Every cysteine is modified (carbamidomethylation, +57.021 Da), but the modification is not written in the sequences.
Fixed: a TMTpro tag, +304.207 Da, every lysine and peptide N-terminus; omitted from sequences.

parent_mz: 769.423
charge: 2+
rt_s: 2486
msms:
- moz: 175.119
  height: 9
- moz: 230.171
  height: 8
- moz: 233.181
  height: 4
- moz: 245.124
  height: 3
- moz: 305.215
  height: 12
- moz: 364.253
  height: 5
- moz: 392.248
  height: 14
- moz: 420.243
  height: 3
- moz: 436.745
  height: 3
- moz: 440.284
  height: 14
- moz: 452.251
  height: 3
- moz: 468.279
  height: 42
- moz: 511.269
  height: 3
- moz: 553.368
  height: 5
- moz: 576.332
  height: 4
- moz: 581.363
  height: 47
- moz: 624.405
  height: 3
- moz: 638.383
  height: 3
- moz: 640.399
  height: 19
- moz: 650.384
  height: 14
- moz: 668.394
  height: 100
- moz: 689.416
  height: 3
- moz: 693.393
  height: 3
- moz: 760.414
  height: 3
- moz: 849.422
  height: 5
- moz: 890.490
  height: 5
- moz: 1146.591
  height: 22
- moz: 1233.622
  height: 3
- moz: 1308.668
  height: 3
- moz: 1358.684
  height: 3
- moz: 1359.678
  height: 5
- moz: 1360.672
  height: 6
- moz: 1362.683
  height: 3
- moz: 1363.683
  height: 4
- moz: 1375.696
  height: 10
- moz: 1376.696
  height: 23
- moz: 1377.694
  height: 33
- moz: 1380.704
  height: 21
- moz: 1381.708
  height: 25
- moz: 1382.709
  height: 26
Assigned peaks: {"y1": 175.119, "y2-NH3": 245.124, "intact tag": 305.215, "a1": 364.253, "b1": 392.248, "b3": 576.332, "b4": 689.416, "precursor-H2O++": 760.414, "y8": 849.422, "b6": 890.490, "y11": 1146.591}
Best candidate: SPSISNMAALSR
ID confidence: 0.90
Other candidates: -
Modifications: only the fixed ones | Calculated mass: 1536.8255 Da | Source protein: Anaphase-promoting complex subunit 1 (ANAPC1, Q9H1A4) | Residues: 341-352 | Protein's organism: Homo sapiens | Observed mass: 1536.831 Da

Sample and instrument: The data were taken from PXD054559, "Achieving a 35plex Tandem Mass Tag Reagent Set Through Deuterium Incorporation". The biological source of the sample is Homo sapiens. Experimental condition: material: cells. Digested with trypsin. Method used for fragmentation: HCD.